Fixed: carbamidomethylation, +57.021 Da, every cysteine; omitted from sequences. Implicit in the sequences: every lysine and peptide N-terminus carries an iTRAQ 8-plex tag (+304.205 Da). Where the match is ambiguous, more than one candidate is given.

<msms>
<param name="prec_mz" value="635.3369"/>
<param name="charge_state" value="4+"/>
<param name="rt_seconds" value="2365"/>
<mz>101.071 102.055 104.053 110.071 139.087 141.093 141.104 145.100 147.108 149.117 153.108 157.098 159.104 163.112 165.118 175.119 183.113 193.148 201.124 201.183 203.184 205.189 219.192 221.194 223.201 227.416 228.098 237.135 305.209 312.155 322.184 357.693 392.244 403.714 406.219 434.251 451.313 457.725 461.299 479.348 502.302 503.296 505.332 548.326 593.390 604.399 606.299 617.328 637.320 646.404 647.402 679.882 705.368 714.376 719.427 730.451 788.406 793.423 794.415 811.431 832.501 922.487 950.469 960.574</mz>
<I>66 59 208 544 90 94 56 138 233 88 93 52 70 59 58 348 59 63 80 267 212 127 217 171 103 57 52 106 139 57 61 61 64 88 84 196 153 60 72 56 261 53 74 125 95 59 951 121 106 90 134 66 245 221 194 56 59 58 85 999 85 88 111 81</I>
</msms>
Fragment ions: y1 at 175.12; y4 at 502.30; y5 at 617.33; y6 at 714.38; y6^2 at 357.69; y7 at 811.43; y7^2 at 406.22; y9^2 at 679.88; b1 at 434.25; b3 at 606.30; b4 at 705.37; b7 at 950.47; y7-18 at 793.42; y7-17 at 794.42; b5-18 at 788.41; internal VT-18 at 183.11; internal VT at 201.12; internal PDV at 312.16; internal PPDVLD at 637.32; internal VKD at 647.40; Imm-E at 102.06; Imm-M at 104.05
Potential peptides:
- EGDVTSGMVKDPPDVLDR [confident]
PTMs: only the fixed ones | Chemical formula: C94[13C]14H180N28[15N]2O37S | Calculated mass: 2537.3257 Da | Precursor mass error: -2.8 ppm | Intensity explained: 49% | Cleavages seen: 10 of 17 | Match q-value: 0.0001 | Measured neutral mass: 2537.318 Da

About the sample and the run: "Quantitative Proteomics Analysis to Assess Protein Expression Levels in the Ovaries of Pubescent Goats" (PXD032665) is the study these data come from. The sample analysed here came from Capra hircus. Recorded for this sample: strain: Anhui white goat; material: ovary; itraq mix: prepubertal and pubertal ovaries. Protein cleavage by trypsin. Acquisition was done on Q Exactive HF.